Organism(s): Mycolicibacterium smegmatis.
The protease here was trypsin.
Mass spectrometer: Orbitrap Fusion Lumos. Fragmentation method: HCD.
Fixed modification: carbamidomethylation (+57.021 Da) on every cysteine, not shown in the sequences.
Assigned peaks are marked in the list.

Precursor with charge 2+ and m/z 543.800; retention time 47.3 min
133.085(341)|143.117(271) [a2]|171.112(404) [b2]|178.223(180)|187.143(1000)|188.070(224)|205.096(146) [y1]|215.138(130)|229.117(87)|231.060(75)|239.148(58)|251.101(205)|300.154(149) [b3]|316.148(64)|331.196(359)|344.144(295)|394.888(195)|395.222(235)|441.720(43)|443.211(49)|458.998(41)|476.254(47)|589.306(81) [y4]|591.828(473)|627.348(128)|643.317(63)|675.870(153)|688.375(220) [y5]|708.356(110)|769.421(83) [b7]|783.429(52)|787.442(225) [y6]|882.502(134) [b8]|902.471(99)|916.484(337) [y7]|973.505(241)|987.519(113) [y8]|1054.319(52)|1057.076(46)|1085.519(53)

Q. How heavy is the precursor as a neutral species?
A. M = (m/z − 1.00728) × 2 = 1085.585 Da.

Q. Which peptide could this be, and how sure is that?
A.
1. VAEVVRDLW	99%